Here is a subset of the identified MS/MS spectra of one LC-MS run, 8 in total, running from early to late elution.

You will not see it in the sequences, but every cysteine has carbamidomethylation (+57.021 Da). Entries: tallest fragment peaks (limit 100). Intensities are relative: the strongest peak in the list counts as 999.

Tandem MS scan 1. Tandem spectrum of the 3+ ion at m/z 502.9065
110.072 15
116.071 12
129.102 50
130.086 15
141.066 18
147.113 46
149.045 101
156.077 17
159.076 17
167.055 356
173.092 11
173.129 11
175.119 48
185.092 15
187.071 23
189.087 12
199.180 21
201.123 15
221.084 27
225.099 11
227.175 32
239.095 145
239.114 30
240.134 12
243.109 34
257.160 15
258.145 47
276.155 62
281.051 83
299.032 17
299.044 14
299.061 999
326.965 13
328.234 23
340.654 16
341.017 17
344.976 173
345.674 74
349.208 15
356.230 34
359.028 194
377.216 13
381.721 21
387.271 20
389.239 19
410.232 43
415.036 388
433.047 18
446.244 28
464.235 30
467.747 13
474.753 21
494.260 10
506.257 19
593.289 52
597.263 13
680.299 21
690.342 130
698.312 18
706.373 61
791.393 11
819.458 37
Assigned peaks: {"y1": 175.119, "y3": 377.216, "y4": 506.257, "y5": 593.289, "y6": 690.342, "y6++": 345.674, "y7": 791.393, "b2": 239.114, "b6-H2O": 597.263, "b7-H2O": 698.312, "imm(H)": 110.072}
Candidate sequences:
1. THSTSTTTPSETTR [strong]
Mods: none | Chemical formula: C59H99N19O27 | Explained intensity: 11%

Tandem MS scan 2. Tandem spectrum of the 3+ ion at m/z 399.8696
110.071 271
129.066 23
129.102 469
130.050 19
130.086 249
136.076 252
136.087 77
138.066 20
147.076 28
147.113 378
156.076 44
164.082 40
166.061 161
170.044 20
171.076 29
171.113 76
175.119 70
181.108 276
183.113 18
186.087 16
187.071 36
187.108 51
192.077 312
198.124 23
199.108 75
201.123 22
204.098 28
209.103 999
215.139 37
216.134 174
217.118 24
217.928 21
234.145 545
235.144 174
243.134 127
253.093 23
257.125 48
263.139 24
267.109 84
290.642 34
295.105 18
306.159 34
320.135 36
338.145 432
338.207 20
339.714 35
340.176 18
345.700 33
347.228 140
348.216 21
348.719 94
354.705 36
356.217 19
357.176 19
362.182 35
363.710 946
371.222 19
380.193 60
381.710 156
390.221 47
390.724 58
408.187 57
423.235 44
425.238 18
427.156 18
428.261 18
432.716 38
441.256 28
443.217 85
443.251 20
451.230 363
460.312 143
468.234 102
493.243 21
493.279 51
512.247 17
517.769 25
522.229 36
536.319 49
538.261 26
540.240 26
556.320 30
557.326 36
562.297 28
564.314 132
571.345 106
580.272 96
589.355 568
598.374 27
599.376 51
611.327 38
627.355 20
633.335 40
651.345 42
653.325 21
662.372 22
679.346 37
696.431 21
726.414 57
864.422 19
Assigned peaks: {"y1": 175.119, "y2": 306.159, "y3": 443.217, "y4": 580.272, "y4++": 290.642, "y5": 679.346, "y5++": 340.176, "y7": 864.422, "y7++": 432.716, "y8++": 468.234, "y9++": 517.769, "b2": 263.139, "b9++": 512.247, "a2": 235.144, "imm(H)": 110.071, "imm(Y)": 136.076}
Candidate sequences:
1. YVAGQVHHMR [strong]
Mods: none | Chemical formula: C52H80N18O13S | Explained intensity: 13%

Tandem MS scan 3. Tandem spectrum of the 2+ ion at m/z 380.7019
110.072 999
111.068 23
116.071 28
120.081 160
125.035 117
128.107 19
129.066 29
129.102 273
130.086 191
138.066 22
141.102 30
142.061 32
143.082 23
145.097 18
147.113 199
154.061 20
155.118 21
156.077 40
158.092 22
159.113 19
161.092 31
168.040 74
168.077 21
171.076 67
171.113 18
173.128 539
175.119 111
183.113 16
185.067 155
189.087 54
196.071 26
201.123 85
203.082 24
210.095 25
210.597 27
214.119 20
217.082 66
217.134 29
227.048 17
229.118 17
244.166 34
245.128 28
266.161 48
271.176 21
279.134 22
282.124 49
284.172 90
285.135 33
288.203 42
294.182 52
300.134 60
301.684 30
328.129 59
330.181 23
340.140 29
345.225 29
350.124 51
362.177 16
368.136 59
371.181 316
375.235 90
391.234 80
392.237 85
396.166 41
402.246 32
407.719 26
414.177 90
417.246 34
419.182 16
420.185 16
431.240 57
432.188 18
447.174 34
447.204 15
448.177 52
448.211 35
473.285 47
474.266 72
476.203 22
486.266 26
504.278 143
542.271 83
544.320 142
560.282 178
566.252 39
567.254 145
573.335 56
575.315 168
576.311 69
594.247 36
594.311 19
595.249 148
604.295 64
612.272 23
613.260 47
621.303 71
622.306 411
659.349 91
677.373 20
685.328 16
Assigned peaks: {"y1": 175.119, "y2": 288.203, "y3": 402.246, "y4": 473.285, "y5": 544.320, "y6": 659.349, "y6++": 330.181, "b2": 217.082, "y1-NH3": 158.092, "y2-NH3": 271.176, "a2": 189.087}
Candidate sequences:
1. TDAANLR [strong]
Mods: none | Chemical formula: C30H53N11O12 | Explained intensity: 9%

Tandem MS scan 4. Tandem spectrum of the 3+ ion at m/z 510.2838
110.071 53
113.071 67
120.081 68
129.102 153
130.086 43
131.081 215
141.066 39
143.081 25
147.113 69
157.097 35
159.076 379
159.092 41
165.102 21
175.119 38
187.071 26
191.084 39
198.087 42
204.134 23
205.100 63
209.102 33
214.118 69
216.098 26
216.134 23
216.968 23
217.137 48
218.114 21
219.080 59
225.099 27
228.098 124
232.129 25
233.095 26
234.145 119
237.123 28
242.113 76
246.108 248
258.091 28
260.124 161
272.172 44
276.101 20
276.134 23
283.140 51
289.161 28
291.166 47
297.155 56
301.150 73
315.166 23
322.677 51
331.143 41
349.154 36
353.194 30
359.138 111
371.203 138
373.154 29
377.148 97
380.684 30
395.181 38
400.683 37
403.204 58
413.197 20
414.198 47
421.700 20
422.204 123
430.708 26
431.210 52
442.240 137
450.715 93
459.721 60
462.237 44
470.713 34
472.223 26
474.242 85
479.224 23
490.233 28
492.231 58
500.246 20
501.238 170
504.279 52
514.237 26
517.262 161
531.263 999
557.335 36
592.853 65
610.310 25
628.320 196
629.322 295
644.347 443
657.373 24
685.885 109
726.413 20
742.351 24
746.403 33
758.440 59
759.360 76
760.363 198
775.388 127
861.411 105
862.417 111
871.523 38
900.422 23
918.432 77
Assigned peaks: {"y1": 147.113, "y2": 204.134, "y3": 291.166, "y5": 517.262, "y7": 758.440, "y8": 871.523, "y9++": 557.335, "y10++": 592.853, "y11++": 657.373, "y12++": 685.885, "b2": 159.076, "b3": 216.098, "y1-H2O": 129.102, "y1-NH3": 130.086, "b2-H2O": 141.066, "b3-H2O": 198.087, "a2": 131.081, "parent-H2O+++": 504.279, "internal-GEAK(+114.04)": 500.246}
Candidate sequences:
1. GTGEAK(+114.04)ILKPESGK [very strong]
Mods: a diglycine remnant of ubiquitin on K6 | Chemical formula: C65H113N19O23 | Explained intensity: 20%
Likely also present: TGSMIGANGGR, charge 2, m/z 510.75; its peaks: y1 175.119, b3 246.108, y3 289.161, b4 377.148, y4 403.204, y5 474.242, b5 490.233, y6 531.263, y7 644.347, y8 775.388, y9 862.417

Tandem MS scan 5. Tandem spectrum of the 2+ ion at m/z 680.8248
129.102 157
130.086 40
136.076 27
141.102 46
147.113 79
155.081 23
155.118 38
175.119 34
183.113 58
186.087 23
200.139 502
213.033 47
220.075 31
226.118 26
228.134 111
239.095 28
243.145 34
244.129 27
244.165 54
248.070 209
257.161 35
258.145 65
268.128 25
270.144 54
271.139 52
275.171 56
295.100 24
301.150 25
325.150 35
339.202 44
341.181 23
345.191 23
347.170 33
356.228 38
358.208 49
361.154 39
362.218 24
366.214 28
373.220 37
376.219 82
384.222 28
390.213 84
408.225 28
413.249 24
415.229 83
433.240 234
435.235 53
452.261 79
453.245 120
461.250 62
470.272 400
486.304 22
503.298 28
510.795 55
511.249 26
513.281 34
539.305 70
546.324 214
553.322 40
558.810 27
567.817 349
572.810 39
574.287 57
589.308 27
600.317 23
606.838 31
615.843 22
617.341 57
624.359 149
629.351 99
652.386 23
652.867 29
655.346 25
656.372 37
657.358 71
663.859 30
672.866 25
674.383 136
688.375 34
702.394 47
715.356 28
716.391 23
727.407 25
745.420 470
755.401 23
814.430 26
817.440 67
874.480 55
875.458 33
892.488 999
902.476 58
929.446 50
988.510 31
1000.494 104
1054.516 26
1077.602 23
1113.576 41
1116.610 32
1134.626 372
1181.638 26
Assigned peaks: {"y1": 147.113, "y2": 244.165, "y3": 358.208, "y6": 715.356, "y7": 814.430, "y9": 1000.494, "y10": 1113.576, "b2": 248.070, "b3": 361.154, "y1-H2O": 129.102, "y1-NH3": 130.086, "y3-NH3": 341.181, "a2": 220.075}
Candidate sequences:
1. SCIADVEEVNPK [strong]
Mods: only the fixed ones | Chemical formula: C56H93N15O22S | Explained intensity: 11%

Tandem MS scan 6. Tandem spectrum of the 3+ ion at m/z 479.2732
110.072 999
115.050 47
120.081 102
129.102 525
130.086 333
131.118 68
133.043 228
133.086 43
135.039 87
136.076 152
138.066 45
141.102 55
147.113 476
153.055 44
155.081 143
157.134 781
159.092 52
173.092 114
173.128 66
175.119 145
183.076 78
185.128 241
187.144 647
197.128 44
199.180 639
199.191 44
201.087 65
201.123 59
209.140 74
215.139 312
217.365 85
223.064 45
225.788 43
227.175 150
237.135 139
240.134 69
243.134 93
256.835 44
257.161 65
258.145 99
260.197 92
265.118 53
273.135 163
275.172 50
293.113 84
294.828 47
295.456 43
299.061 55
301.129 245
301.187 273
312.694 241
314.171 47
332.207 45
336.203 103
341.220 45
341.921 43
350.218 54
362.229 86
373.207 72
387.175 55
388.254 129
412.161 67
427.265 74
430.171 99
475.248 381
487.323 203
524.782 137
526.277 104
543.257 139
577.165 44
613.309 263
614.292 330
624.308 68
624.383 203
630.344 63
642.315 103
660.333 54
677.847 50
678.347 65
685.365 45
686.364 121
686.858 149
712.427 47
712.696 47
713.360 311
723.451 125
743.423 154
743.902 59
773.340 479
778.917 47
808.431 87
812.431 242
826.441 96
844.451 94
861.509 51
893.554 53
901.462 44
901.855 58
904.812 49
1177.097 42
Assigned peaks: {"y1": 147.113, "y2": 275.172, "y3": 388.254, "y4": 487.323, "y5": 624.383, "y5++": 312.694, "y6": 723.451, "y6++": 362.229, "y8": 893.554, "b2": 301.129, "b3": 430.171, "b4": 543.257, "b5": 614.292, "b6": 713.360, "b7": 812.431, "b8++": 475.248, "b9++": 524.782, "y1-H2O": 129.102, "y1-NH3": 130.086, "y2-H2O": 257.161, "y2-NH3": 258.145, "b3-H2O": 412.161, "a2": 273.135, "a6": 685.365, "internal-ELA": 314.171, "internal-VVH": 336.203, "internal-VLQ": 341.220, "internal-HVL": 350.218, "imm(H)": 110.072, "imm(Y)": 136.076}
Candidate sequences:
1. HYELAVVHVLQK [very strong]
Mods: none | Chemical formula: C67H106N18O17 | Explained intensity: 43%

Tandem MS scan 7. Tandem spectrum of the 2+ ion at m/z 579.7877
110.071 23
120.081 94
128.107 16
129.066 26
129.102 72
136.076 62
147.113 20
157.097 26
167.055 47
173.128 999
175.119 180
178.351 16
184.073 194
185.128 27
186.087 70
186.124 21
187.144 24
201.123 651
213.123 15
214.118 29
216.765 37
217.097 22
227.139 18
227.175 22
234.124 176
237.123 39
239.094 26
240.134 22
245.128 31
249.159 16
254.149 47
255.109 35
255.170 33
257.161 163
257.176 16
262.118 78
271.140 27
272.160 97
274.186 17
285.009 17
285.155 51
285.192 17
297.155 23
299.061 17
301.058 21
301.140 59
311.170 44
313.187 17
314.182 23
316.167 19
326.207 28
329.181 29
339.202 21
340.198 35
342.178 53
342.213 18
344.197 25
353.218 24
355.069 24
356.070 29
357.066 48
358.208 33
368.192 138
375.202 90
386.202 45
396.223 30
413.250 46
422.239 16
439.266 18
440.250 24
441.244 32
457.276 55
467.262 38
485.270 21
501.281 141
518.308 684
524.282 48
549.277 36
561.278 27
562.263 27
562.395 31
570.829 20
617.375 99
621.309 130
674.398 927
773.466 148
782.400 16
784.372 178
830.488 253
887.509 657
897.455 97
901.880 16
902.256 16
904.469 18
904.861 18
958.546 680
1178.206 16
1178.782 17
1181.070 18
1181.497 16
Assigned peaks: {"y1": 175.119, "y6": 621.309, "y7": 784.372, "y8": 897.455, "b2": 262.118, "b3": 375.202, "a2": 234.124, "imm(F)": 120.081, "imm(Y)": 136.076}
Candidate sequences:
1. NFLYGFGNAR [strong]
Mods: none | Chemical formula: C54H75N15O14 | Explained intensity: 12%
Likely also present: SLAGGVGVPFVR, charge 2, m/z 579.84; its peaks: b2 201.123, b3 272.160, y2 274.186, b4 329.181, b5 386.202, b6 485.270, y4 518.308, y5 617.375, y6 674.398, y7 773.466, y8 830.488, y9 887.509, y10 958.546

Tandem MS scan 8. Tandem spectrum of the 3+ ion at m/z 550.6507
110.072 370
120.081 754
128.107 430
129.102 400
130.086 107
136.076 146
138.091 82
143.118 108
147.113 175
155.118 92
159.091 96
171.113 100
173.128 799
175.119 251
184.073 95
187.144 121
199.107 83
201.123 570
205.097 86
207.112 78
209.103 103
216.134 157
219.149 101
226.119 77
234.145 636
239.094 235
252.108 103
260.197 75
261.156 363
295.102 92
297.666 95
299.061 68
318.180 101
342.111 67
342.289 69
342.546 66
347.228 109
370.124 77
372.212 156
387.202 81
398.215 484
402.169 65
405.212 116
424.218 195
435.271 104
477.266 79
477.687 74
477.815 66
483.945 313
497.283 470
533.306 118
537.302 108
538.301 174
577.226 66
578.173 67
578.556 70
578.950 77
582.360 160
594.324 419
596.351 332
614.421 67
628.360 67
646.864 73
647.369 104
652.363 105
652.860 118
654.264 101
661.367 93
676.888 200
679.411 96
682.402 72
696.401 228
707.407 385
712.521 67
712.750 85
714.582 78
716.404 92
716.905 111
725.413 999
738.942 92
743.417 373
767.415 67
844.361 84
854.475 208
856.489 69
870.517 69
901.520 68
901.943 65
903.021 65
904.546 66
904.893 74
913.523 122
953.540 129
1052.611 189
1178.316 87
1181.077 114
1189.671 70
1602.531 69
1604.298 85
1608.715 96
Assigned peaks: {"y1": 147.113, "y2": 261.156, "y3": 398.215, "y4": 497.283, "y5": 596.351, "y6": 743.417, "y6++": 372.212, "y8": 913.523, "y11++": 628.360, "y12++": 676.888, "y13++": 725.413, "y13+++": 483.945, "b2": 201.123, "y1-H2O": 129.102, "y1-NH3": 130.086, "y13-H2O++": 716.404, "y13-NH3++": 716.905, "a2": 173.128, "internal-GIF": 318.180, "internal-PPTQ": 424.218, "internal-PPTQL": 537.302, "internal-PPTQLG": 594.324, "imm(H)": 110.072, "imm(F)": 120.081}
Candidate sequences:
1. VTPPTQLGIFVVHNK [very strong]
Mods: none | Chemical formula: C77H124N20O20 | Explained intensity: 48%

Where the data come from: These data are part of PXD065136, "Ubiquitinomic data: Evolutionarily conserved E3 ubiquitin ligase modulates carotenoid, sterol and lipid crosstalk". Sample organism: Phaffia rhodozyma. Proteins were extracted from 12 h cultures in urea buffer, alkylated with iodoacetamide, digested with trypsin and desalted on C18. K-ε-GG peptides were enriched by antibody. Analysis used nanoLC C18 on a Q Exactive HF-X in positive mode, DDA top20 with HCD. Sample conditions: strain: CBS 6938; material: cells; time: 12 h culture; extract: K-ε-GG ubiquitin remnant peptide enrichment. Digestion protease: trypsin. Spectra were recorded on Q Exactive HF-X using HCD fragmentation.